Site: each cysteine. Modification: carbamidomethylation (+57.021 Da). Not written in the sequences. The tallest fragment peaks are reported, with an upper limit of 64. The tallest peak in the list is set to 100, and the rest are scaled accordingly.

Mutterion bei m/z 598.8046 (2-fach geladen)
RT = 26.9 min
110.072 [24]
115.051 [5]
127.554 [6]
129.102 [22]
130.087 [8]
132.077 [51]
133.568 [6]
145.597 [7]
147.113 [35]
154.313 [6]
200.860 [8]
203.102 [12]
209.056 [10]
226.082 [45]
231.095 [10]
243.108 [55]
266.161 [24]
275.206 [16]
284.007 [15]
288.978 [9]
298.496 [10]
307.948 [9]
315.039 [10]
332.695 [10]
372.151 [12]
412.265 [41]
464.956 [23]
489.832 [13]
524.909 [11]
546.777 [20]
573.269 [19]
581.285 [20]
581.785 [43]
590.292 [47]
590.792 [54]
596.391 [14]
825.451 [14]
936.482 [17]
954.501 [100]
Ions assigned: 147.113: y1+ +K, 275.206: y2+ +K, 412.265: y3+ +H, 596.391: y5+ +AL, 825.451: y7+ +ND, 954.501: y8+ +E, 243.108: b2+ +NQ, 372.151: b3+ +E, 129.102: y1-H2O+, 130.087: y1-NH3+, 936.482: y8-H2O+, 226.082: b2-NH3+, 590.292: p-NH3++, 266.161: internal HK, 110.072: Imm-H, 590.792: p-NH3++ isotope
Peptide: NQENDALHKK
How sure: near certain
Modified residues: none
Chemical formula: C49H81N17O18
Explained intensity: 61%
Bonds covered: 6 of 9
Protein match: GTP-binding protein 10 (GTPBP10, A4D1E9)
Residues: 348-357
Taxon: Homo sapiens
Precursor neutral mass: 1195.595 Da

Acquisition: The sample is from Homo sapiens. Which fragmentation method? HCD.